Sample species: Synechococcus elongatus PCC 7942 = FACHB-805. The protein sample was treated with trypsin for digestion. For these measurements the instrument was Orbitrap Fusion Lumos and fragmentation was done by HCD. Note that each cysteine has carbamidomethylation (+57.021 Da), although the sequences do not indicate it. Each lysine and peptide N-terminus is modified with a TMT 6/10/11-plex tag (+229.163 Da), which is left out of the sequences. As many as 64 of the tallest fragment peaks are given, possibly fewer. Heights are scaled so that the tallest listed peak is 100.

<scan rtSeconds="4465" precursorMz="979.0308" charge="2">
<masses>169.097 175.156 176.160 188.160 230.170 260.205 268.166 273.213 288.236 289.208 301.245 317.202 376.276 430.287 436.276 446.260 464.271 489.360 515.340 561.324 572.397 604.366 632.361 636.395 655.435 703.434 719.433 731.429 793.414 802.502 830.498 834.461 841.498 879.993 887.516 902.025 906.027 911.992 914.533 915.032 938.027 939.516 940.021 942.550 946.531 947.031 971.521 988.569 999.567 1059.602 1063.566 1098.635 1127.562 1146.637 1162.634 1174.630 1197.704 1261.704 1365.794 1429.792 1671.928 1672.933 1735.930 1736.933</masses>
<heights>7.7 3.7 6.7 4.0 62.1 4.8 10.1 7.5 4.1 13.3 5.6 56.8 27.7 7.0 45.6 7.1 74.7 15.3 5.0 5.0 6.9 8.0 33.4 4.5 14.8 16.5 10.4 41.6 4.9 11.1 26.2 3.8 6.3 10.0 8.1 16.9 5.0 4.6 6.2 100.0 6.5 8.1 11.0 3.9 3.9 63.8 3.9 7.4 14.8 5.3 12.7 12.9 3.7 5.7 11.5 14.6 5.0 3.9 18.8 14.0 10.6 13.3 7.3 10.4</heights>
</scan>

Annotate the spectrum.
mz,ion
376.276,y1 +K
489.360,y2 +L
636.395,y3 +M[Oxidation]
1127.562,y8
317.202,b1 +S
464.271,b2 +F
561.324,b3 +P
632.361,b4 +A
731.429,b5 +V
830.498,b6 +V
887.516,b7 +G
988.569,b8 +T
1059.602,b9 +A
1174.630,b10 +D
572.397,y3-CH4SO
719.433,y4-CH4SO
834.461,y5-CH4SO
1063.566,y8-CH4SO
1162.634,y9-CH4SO
1261.704,y10-CH4SO
1429.792,y12-CH4SO
446.260,b2-H2O
289.208,a1
436.276,a2
604.366,a4
703.434,a5
802.502,a6
1146.637,a10
947.031,p-CH4SO++
268.166,internal-PAV
230.170,whole tag

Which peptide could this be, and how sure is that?
SFPAVVGTADM[Oxidation]M[Oxidation]LK [high]